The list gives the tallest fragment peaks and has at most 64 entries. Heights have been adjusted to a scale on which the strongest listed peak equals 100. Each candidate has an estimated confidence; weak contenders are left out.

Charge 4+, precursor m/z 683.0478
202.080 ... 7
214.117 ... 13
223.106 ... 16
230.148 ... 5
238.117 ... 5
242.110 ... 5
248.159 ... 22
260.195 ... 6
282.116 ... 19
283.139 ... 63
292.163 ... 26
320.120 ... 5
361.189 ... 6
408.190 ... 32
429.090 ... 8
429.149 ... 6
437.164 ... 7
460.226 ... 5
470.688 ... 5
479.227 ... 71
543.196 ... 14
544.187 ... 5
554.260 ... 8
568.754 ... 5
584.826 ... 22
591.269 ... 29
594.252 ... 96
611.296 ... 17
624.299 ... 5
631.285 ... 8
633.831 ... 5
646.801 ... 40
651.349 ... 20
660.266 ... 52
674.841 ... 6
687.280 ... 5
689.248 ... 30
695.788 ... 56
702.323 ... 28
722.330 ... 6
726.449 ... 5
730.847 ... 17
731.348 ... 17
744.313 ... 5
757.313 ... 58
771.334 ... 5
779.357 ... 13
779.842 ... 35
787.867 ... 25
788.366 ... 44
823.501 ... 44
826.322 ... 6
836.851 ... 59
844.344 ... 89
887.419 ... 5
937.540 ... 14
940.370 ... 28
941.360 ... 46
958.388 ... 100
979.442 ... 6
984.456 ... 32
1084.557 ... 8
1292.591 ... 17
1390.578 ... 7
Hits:
#1 KYS(ph)TEPGPHQNAPANVNSYDAC(cam)TK	leaning
#2 KYST(ph)EPGPHQNAPANVNSYDAC(cam)TK	doubtful
Neutral mass: 2728.162 Da
Matched peaks (first sequence):
202.080 ... 7 (NS internal)
214.117 ... 13 (NV internal)
223.106 ... 16 (?)
230.148 ... 5 (y(2)-H2O+)
238.117 ... 5 (?)
242.110 ... 5 (?)
248.159 ... 22 (y(2)+)
260.195 ... 6 (?)
282.116 ... 19 (?)
283.139 ... 63 (NAP internal)
292.163 ... 26 (b(2)+)
320.120 ... 5 (?)
361.189 ... 6 (b(3)-H3PO4+)
408.190 ... 32 (y(3)+)
429.090 ... 8 (?)
429.149 ... 6 (?)
437.164 ... 7 (SYDA internal)
460.226 ... 5 (?)
470.688 ... 5 (b(8)++)
479.227 ... 71 (y(4)+)
543.196 ... 14 (?)
544.187 ... 5 (?)
554.260 ... 8 (b(10)-H3PO4++)
568.754 ... 5 (?)
584.826 ... 22 (?)
591.269 ... 29 (b(16)+++)
594.252 ... 96 (y(5)+)
611.296 ... 17 (?)
624.299 ... 5 (?)
631.285 ... 8 (PGPHQN internal)
633.831 ... 5 (?)
646.801 ... 40 (b(12)-H3PO4++)
651.349 ... 20 (?)
660.266 ... 52 (b(11)++)
674.841 ... 6 (?)
687.280 ... 5 (b(12)-NH3++)
689.248 ... 30 (b(5)+)
695.788 ... 56 (b(12)++)
702.323 ... 28 (?)
722.330 ... 6 (?)
726.449 ... 5 (?)
730.847 ... 17 (b(14)-H3PO4++)
731.348 ... 17 (b(14)-H3PO4++ iso1)
744.313 ... 5 (b(13)++)
757.313 ... 58 (y(6)+)
771.334 ... 5 (?)
779.357 ... 13 (?)
779.842 ... 35 (b(14)++)
787.867 ... 25 (b(15)-H3PO4++)
788.366 ... 44 (b(15)-H3PO4++ iso1)
823.501 ... 44 (?)
826.322 ... 6 (?)
836.851 ... 59 (b(15)++)
844.344 ... 89 (y(7)+)
887.419 ... 5 (?)
937.540 ... 14 (?)
940.370 ... 28 (b(8)+)
941.360 ... 46 (y(8)-NH3+)
958.388 ... 100 (y(8)+)
979.442 ... 6 (b(9)-H3PO4+)
984.456 ... 32 (?)
1084.557 ... 8 (?)
1292.591 ... 17 (b(12)-H3PO4+)
1390.578 ... 7 (b(12)+)

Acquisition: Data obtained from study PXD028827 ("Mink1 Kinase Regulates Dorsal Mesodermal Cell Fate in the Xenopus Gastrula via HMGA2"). The sample material stems from Xenopus tropicalis. Tandem mass spectra were obtained on LTQ Orbitrap Elite.